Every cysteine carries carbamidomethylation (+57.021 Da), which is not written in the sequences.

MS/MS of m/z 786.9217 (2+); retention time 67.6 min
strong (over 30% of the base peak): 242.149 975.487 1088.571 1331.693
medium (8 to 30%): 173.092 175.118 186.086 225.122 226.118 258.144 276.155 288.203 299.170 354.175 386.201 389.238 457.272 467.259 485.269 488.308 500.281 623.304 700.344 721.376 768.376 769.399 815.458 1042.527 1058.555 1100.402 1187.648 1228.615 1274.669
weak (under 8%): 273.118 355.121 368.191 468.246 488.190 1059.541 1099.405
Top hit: IQGSVICNNVVIEK (firm, 99%)
Order not shown by the fragments: I1-Q2, N8-V10, E13-K14
Annotation: y2 (276.155), y3 (389.238), y4 (488.308), y7 (815.458), y8 (975.487), y9 (1088.571), y10 (1187.648), y11 (1274.669), y12 (1331.693), b2 (242.149), b3 (299.170), b4 (386.201), b5 (485.269), y2-H2O (258.144), y13-H2O++ (721.376), b2-NH3 (225.122), b4-H2O (368.191), b5-H2O (467.259), b5-NH3 (468.246), a5 (457.272), QG internal (186.086), QGS internal (273.118), CNNV internal (488.190)

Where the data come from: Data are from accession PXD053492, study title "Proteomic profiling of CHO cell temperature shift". The sample was taken from Cricetulus griseus. Protein cleavage by trypsin. Instrument: Orbitrap Eclipse (fragmentation by HCD).